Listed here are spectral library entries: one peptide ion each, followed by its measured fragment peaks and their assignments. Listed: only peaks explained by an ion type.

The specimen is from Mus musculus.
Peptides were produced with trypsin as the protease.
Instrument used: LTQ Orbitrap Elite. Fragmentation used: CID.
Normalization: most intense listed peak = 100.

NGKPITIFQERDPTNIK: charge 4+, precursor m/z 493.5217
286.674 : 1 <y5(2+)>
297.174 : 3 <b6-18(2+)>
297.669 : 2 <b6-17(2+)>
306.180 : 7 <b6(2+)>
353.716 : 12 <b7-18(2+)>
362.721 : 6 <b7(2+)>
416.551 : 19 <y10(3+)>
422.239 : 2 <y7(2+)>
427.747 : 1 <b8-17(2+)>
436.256 : 4 <b8(2+)>
454.246 : 14 <y11(3+)>
486.759 : 6 <y8(2+)>
500.286 : 2 <b9(2+)>
510.305 : 5 <b5>
541.784 : 1 <y9-18(2+)>
542.279 : 2 <y9-17(2+)>
550.789 : 23 <y9(2+)>
557.974 : 4 <y14(3+)>
572.341 : 5 <y5>
593.341 : 11 <b6-18>
600.674 : 1 <y15(3+)>
611.352 : 21 <b6>
615.318 : 3 <y10-18(2+)>
619.680 : 5 <y16(3+)>
620.014 : 7 <y16(3+) isotope>
624.323 : 100 <y10(2+)>
680.865 : 29 <y11(2+)>
700.373 : 1 <b12(2+)>
707.410 : 2 <b7-17>
724.436 : 11 <b7>
731.389 : 6 <y12(2+)>
827.452 : 1 <y14-18(2+)>
836.456 : 2 <y14(2+)>
Probability: 0.99